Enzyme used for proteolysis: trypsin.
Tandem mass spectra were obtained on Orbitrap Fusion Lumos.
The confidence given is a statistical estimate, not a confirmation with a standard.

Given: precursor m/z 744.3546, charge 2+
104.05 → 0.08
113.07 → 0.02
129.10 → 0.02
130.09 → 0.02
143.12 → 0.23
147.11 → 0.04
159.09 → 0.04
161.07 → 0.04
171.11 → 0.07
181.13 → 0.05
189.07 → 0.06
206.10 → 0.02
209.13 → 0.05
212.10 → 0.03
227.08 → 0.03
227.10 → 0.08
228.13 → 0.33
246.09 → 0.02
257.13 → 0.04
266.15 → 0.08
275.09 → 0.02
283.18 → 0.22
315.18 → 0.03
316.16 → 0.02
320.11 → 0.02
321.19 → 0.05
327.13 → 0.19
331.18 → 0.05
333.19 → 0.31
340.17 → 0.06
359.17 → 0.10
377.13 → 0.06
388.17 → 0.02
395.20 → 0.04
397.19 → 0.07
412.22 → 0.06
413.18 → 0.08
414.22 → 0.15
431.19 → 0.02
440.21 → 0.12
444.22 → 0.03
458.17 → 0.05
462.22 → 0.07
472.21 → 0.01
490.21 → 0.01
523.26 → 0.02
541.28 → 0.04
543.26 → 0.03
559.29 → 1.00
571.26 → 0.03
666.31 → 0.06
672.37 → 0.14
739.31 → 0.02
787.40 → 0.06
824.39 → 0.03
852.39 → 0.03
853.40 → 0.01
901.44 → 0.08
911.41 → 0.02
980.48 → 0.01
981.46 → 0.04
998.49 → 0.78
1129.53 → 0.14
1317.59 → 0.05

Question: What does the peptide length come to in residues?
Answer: The peptide is 13 residues long.

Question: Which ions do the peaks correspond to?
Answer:
y4	559.29
y8	998.49
b3	228.13
y2	333.19
a2	143.12
int PND	327.13
y9	1129.53
y5	672.37
int PNDI	440.21
b4	359.17
Imm-M	104.05
int PEW	413.18
int PE	227.10
y7	901.44
b2	171.11
int PNDIPE	666.31
y6	787.40
int GM	189.07
y11	1317.59
a4	331.18
int MPND	458.17
y4-H2O	541.28
y8-NH3	981.46
Imm-W	159.09
int GM-CO	161.07
y1	147.11
int PN	212.10
y3-H2O	444.22
y2-H2O	315.18
y2-NH3	316.16
b9-H2O	911.41
int GMM	320.11
y1-H2O	129.10
y1-NH3	130.09
b5	490.21
b5-H2O	472.21
y8-H2O	980.48

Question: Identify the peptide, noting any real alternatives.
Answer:
#1 GIGMMPNDIPEWK	very high, 99%

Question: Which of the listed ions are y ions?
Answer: y1, y2, y4, y5, y6, y7, y8, y9 and y11.

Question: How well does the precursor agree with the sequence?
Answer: From the calculated m/z, 744.3547, an error of -0.1 ppm follows.

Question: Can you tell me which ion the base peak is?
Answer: The ion y4 gives the peak at m/z 559.29; it corresponds to the last 4 residues (PEWK), charge 1+.

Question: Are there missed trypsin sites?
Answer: No.